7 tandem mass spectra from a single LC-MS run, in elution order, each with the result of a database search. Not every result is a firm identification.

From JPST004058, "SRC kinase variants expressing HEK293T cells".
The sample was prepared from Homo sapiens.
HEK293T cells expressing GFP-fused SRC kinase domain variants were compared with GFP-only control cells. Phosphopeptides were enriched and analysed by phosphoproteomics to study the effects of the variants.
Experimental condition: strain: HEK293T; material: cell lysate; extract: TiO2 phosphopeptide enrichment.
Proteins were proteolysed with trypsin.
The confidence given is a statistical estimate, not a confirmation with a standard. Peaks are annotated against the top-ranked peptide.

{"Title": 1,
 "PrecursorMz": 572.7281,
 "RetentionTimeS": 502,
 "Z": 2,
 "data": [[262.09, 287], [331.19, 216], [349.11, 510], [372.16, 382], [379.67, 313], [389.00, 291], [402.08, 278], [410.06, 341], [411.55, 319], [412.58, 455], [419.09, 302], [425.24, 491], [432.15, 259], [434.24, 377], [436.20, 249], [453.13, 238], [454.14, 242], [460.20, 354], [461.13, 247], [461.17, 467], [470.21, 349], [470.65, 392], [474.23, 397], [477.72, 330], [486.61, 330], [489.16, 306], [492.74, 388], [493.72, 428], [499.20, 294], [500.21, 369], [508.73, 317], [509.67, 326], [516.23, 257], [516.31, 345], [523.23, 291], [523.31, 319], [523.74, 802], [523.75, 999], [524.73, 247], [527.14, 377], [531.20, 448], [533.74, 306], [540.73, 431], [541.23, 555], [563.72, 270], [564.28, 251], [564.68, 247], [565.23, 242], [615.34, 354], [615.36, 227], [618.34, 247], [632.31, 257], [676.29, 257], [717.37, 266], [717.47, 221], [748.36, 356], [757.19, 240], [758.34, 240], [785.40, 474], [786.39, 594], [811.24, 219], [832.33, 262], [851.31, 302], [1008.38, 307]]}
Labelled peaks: 499.20 [y9++], 262.09 [b2], 785.40 [y8-H3PO4], 432.15 [b4-H3PO4], 523.74 [p-H3PO4++], 540.73 [p-CH4SO++], 563.72 [p-H2O++], 541.23 [p-CH4SO++ isotope]
ID: M[Oxidation]NS[Phospho]TGGQTPR
Certainty: about even
Other contenders: M[Oxidation]NST[Phospho]GGQTPR, less likely; M[Oxidation]NSTGGQT[Phospho]PR, less likely
Same sequence; the site is what is uncertain.
Organism: Homo sapiens

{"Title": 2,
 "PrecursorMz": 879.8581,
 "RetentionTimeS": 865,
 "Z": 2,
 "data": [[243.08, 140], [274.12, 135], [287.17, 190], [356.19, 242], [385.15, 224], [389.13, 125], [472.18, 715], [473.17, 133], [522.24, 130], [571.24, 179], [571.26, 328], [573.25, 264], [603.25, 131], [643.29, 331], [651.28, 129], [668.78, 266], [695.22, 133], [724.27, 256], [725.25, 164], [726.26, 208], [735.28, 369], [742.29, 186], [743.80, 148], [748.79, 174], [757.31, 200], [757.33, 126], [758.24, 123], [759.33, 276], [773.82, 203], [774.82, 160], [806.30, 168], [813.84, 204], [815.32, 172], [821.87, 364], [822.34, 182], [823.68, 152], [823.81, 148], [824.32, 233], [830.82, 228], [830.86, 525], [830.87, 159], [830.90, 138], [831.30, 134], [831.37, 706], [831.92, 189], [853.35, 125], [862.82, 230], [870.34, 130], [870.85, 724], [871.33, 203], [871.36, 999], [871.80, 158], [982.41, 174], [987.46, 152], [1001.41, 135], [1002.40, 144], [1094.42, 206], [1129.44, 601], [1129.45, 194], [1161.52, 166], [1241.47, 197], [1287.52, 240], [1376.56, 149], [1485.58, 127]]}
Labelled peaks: 385.15 [y3], 472.18 [y4], 571.24 [y5], 757.31 [y7], 871.36 [y8], 1129.44 [y10], 1485.58 [y13], 274.12 [b2], 1002.40 [b8], 1287.52 [b11], 287.17 [y3-H3PO4], 853.35 [y8-H2O], 742.29 [b6-NH3], 870.34 [b7-H2O], 830.86 [p-H3PO4++], 870.85 [p-H2O++], 871.33 [p-NH3++]
ID: LC[Carbamidomethyl]NNQEENDAVSS[Phospho]AK
Certainty: highly likely
Other contenders: LC[Carbamidomethyl]NNQEENDAVS[Phospho]SAK, less likely
Same sequence; the site is what is uncertain.
PTMs: carbamidomethylation on C2 and phosphorylation on S13
Formula: C65H108N21O32PS
Share of listed intensity explained: 37%
Backbone bonds with an ion: 7 of 14
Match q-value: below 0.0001
Organism: Homo sapiens

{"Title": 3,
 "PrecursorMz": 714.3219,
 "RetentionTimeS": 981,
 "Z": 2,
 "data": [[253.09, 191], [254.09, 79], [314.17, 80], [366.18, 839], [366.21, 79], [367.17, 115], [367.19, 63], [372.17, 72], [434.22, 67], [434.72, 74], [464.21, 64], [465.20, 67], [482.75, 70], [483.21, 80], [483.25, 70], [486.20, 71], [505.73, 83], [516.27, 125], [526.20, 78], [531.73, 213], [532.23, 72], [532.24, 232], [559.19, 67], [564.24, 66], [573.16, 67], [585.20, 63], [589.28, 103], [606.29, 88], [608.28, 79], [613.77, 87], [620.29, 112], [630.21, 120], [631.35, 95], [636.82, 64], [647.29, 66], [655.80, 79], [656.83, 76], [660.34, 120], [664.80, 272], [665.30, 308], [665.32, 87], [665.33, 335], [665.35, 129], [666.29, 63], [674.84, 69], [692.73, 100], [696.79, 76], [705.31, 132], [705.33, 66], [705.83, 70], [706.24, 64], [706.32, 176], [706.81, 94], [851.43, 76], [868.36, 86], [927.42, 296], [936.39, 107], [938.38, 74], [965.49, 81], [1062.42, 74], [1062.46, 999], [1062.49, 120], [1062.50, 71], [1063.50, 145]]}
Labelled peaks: 526.20 [y4], 868.36 [y8], 483.21 [y9++], 1062.46 [y10], 531.73 [y10++], 253.09 [b2], 366.18 [b3], 434.22 [y9-H3PO4++], 482.75 [y10-H3PO4++], 665.33 [p-H3PO4++], 705.31 [p-H2O++], 483.25 [y10-H3PO4++ isotope], 532.24 [y10++ isotope]
ID: DHLPPPSSAS[Phospho]PSR
Certainty: about even
Other contenders: DHLPPPSSASPS[Phospho]R, less likely; DHLPPPSS[Phospho]ASPSR, less likely; DHLPPPS[Phospho]SASPSR, less likely
Same sequence; the site is what is uncertain.
Organism: Homo sapiens

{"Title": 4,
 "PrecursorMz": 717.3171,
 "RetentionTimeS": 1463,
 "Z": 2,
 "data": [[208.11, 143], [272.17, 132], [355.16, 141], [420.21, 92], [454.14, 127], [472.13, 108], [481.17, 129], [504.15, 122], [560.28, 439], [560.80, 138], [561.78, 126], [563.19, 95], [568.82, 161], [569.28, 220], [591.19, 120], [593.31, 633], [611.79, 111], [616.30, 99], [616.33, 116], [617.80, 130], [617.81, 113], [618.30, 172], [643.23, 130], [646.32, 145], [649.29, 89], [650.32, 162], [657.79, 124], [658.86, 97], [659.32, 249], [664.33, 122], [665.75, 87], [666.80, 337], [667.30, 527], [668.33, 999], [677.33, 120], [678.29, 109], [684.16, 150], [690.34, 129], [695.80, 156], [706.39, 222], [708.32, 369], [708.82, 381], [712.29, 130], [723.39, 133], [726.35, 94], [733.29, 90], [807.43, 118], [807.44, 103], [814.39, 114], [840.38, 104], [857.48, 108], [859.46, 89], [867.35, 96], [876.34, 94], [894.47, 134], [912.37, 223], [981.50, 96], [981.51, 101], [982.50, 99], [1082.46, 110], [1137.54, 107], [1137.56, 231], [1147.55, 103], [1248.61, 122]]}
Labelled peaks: 272.17 [y2], 593.31 [y5], 706.39 [y6], 807.44 [y7], 894.47 [y8], 981.50 [y9], 666.80 [y12++], 912.37 [b9], 1137.56 [y11-H3PO4], 569.28 [y11-H3PO4++], 617.80 [y12-H3PO4++], 657.79 [y12-H2O++], 355.16 [b4-H3PO4], 814.39 [b9-H3PO4], 668.33 [p-H3PO4++], 708.32 [p-H2O++], 708.82 [p-NH3++], 618.30 [y12-H3PO4++ isotope], 667.30 [y12++ isotope], 982.50 [y9 isotope]
ID: TPSS[Phospho]SSTLAYSPR
Certainty: more likely than not
Other contenders: TPS[Phospho]SSSTLAYSPR, less likely
Same sequence; the site is what is uncertain.
Organism: Homo sapiens

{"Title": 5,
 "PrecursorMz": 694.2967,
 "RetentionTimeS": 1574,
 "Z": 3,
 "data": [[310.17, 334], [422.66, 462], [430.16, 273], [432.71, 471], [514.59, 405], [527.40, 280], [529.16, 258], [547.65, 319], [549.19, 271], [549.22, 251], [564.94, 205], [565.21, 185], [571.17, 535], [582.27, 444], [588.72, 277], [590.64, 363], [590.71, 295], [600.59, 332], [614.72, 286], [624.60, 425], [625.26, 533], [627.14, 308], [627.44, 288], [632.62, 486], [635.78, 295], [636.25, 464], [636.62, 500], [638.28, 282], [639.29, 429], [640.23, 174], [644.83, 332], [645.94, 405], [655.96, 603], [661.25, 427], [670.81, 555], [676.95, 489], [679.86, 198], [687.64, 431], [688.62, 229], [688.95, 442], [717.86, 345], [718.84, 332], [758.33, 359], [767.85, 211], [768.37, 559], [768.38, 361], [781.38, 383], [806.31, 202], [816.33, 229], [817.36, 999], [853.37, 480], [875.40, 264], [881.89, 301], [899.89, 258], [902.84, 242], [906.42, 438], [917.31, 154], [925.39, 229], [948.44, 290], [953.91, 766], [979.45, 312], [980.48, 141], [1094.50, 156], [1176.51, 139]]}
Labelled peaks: 1176.51 [y9], 638.28 [y10++], 817.36 [y13++], 881.89 [y14++], 925.39 [y15++], 953.91 [y16++], 549.22 [b6], 806.31 [b8], 432.71 [y7-H3PO4++], 979.45 [y8-H3PO4], 758.33 [y12-NH3++], 768.37 [y13-H3PO4++], 948.44 [y17-H3PO4++], 430.16 [b5-H2O], 688.62 [p-NH3+++], 688.95 [p-NH3+++ isotope]
ID: SSGSETEQVVDFS[Phospho]DRETK
Certainty: more likely than not
Other contenders: SSGSETEQVVDFSDRET[Phospho]K, less likely
Same sequence; the site is what is uncertain.
Organism: Homo sapiens

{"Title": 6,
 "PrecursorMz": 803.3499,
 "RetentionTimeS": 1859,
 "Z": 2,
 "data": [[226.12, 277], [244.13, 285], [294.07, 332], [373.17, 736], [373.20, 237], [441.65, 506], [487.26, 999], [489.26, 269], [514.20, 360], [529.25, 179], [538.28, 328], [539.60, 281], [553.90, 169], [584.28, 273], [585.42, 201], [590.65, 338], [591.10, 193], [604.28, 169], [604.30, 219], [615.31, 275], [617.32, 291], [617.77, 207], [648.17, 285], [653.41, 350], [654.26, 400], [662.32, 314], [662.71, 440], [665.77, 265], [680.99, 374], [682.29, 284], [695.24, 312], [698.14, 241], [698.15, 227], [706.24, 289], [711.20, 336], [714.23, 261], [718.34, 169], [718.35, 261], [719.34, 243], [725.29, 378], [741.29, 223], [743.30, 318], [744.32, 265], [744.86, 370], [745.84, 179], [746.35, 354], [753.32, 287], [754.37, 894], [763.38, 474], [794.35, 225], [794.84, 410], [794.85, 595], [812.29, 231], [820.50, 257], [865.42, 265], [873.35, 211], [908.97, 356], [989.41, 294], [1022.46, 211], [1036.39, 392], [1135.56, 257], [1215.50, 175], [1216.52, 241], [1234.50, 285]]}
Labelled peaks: 487.26 [y5], 654.26 [y6], 741.29 [y7], 989.41 [y9], 745.84 [y13++], 244.13 [b2], 373.17 [b3], 718.34 [b6], 865.42 [b7], 1135.56 [y11-H3PO4], 1215.50 [y11-H2O], 1216.52 [y11-NH3], 754.37 [p-H3PO4++], 794.35 [p-H2O++], 794.84 [p-NH3++]
ID: DKEPFTFSS[Phospho]PASGR
Certainty: more likely than not
Other contenders: DKEPFTFS[Phospho]SPASGR, less likely
Same sequence; the site is what is uncertain.
Organism: Homo sapiens

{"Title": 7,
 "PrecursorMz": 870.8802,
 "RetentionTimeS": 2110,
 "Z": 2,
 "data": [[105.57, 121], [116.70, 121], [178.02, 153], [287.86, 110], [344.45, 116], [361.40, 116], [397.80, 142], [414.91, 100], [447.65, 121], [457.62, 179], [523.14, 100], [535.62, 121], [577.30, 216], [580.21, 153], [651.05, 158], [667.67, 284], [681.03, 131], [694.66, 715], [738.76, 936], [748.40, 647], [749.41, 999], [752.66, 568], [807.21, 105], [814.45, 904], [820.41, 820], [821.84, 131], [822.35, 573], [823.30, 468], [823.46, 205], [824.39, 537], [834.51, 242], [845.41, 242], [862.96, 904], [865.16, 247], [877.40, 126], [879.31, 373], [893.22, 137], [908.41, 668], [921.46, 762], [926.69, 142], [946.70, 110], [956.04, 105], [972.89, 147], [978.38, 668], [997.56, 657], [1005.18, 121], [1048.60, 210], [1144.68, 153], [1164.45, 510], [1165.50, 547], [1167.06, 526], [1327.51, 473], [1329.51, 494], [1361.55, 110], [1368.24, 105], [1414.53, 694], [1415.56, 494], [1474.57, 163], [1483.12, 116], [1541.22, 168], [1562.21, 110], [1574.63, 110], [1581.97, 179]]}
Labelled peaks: 879.31 [y7], 978.38 [y8], 1164.45 [y9], 1327.51 [y10], 1414.53 [y11], 577.30 [b5], 845.41 [b7-NH3]
ID: VLNSYWVGEDSTY[Phospho]K
Certainty: highly likely
PTMs: phosphorylation on Y13
Formula: C76H110N17O28P
Share of listed intensity explained: 15%
Backbone bonds with an ion: 5 of 13
Organism: Homo sapiens